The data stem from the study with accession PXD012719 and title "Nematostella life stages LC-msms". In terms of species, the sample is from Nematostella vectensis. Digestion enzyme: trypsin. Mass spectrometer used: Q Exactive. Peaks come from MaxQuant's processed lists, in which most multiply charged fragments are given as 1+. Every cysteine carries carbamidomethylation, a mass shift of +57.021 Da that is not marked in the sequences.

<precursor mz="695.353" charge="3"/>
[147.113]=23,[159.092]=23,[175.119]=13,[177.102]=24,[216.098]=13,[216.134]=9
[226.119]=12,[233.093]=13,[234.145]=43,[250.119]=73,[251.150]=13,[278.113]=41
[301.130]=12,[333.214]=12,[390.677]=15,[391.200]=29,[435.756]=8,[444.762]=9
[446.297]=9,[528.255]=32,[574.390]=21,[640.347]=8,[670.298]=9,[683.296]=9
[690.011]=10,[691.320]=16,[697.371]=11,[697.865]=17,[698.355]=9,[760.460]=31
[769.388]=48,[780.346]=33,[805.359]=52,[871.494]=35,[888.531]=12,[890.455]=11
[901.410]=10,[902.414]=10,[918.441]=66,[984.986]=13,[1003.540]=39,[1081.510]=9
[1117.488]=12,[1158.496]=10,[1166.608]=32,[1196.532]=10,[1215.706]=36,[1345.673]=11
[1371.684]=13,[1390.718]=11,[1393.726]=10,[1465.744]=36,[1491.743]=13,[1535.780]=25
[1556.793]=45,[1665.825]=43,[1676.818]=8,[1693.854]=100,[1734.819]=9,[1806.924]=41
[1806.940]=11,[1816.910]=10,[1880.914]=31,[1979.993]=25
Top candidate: NYLHYNLYDQADKLVSK
Confidence: 0.99
PTMs: none
Calculated mass: 2083.0375 Da
Share of listed intensity explained: 59%
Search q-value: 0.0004
Protein: 26S proteasome regulatory subunit RPN3 (NEMVEDRAFT_v1g233482, A7SQQ7)
Residues: 219-235
Order taken from the database: N1-Y2, A11-D12
Peak identities: 147.11 -> y1, 216.13 -> y2-18, 234.15 -> y2, 250.12 -> a2, 251.15 -> int(LH), 278.11 -> b2, 301.13 -> int(HY), 333.21 -> y3, 391.20 -> b3, 435.76 -> y8-18^2+, 444.76 -> y8^2+, 446.30 -> y4, 528.26 -> b4, 574.39 -> y5, 640.35 -> y11^2+, 691.32 -> b5, 697.37 -> y12^2+, 760.46 -> y7, 805.36 -> b6, 871.49 -> y8-17, 890.46 -> a7, 901.41 -> b7-17, 902.41 -> b7-17 isotope, 918.44 -> b7, 1003.54 -> y9, 1081.51 -> b8, 1166.61 -> y10, 1196.53 -> b9, 1393.73 -> y12, 1556.79 -> y13, 1676.82 -> y14-17, 1693.85 -> y14, 1734.82 -> b14-17, 1806.94 -> y15